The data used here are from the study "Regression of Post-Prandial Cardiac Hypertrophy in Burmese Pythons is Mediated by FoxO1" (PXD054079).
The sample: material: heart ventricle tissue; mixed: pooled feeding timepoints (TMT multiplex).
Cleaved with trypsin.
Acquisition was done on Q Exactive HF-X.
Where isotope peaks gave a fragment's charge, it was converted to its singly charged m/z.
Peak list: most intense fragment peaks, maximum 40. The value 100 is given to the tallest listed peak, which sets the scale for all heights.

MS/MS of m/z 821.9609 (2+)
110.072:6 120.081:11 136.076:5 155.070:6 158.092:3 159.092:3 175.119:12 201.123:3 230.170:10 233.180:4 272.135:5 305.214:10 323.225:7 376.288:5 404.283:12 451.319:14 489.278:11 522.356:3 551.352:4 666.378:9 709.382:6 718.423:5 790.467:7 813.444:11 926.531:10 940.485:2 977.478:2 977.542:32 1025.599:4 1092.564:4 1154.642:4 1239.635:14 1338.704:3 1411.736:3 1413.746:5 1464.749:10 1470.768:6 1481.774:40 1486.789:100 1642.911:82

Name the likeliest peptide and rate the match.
{"(+304.21)-VFDFLVESINR": "99%"}

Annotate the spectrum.
120.081 (imm. F); 158.092 (y1-NH3+); 175.119 (y1+); 272.135 (y2-NH3+); 305.214 (cleaved tag); 376.288 (a1+); 404.283 (b1+); 489.278 (y4+); 551.352 (b2+); 666.378 (b3+); 813.444 (b4+); 926.531 (b5+); 977.542 (y8+); 1025.599 (b6+); 1092.564 (y9+); 1154.642 (b7+); 1239.635 (y10+); 1642.911 (p+)